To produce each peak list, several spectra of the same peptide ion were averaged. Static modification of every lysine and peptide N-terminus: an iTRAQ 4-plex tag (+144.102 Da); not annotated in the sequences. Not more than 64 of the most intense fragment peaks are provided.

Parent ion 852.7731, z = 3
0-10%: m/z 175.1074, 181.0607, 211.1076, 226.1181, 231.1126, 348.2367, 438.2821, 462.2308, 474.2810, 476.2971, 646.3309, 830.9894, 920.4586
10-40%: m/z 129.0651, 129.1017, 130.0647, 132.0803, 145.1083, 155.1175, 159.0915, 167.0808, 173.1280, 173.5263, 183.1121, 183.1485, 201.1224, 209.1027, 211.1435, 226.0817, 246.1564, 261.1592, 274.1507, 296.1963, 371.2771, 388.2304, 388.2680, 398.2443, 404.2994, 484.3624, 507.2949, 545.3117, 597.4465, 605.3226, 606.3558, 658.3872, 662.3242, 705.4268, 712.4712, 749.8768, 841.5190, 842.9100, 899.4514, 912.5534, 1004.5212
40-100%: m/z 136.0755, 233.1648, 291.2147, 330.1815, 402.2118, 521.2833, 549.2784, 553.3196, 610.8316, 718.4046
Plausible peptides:
1. EQFPILADYDDKDLMIWR (prob. 99%)
Modified residues: only the fixed ones
Calculated mass: 2555.2974 Da
Peak labels: 474.28 [y(3)] | 605.32 [y(4)] | 718.40 [y(5)] | 553.32 [y(7)^2] | 610.83 [y(8)^2] | 749.88 [y(10)^2] | 842.91 [y(12)^2] | 899.45 [y(13)^2] | 1004.52 [y(15)^2] | 274.15 [b(1)] | 402.21 [b(2)] | 549.28 [b(3)] | 646.33 [b(4)] | 246.16 [a(1)] | 521.28 [a(3)] | 136.08 [Imm-Y] | 159.09 [Imm-W] | 145.11 [whole tag]

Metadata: The sample was taken from Plasmodium falciparum. Fragmentation used: HCD.